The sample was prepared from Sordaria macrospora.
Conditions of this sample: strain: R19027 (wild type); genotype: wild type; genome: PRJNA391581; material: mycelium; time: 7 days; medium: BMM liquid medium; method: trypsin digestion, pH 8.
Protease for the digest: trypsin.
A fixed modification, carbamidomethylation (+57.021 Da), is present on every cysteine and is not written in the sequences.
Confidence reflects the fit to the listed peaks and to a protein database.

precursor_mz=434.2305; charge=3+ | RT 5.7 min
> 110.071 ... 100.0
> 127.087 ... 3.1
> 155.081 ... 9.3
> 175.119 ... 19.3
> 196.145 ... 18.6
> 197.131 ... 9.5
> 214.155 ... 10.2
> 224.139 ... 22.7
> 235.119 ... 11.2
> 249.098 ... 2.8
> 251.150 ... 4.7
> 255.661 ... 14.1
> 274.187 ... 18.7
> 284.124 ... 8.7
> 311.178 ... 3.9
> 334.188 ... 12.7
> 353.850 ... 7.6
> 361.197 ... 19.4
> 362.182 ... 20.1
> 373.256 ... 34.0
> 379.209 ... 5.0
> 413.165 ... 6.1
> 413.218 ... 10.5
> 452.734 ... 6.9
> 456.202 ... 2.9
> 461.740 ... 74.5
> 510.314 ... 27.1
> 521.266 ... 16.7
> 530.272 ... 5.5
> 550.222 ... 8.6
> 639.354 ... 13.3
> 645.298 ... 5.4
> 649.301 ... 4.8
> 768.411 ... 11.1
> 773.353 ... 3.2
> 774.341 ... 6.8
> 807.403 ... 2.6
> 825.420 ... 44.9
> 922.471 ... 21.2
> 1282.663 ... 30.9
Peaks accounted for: {"175.119": "y1", "274.187": "y2", "373.256": "y3", "510.314": "y4", "255.661": "y4++", "639.354": "y5", "825.420": "y7", "413.218": "y7++", "922.471": "y8", "461.740": "y8++", "530.272": "y9++", "353.850": "y9+++", "379.209": "b3", "311.178": "y5-H2O++", "807.403": "y7-H2O", "452.734": "y8-H2O++", "521.266": "y9-H2O++", "224.139": "b2-H2O", "361.197": "b3-H2O", "362.182": "b3-NH3", "645.298": "b6-NH3", "773.353": "b7-H2O", "774.341": "b7-NH3", "456.202": "b8-NH3++", "214.155": "a2", "127.087": "int PG-CO", "155.081": "int PG", "235.119": "int HP", "251.150": "int LH", "284.124": "int PGE", "413.165": "int PGEE", "550.222": "int PGEEH", "110.071": "imm. H"}
Putative peptide: QLHPGEEHVVR, very strong
Mods: none
Theoretical neutral mass: 1299.6684 Da
Precursor error: +1.0 ppm
Share of listed intensity explained: 86%
Protein's organism: Sordaria macrospora
Observed mass: 1299.670 Da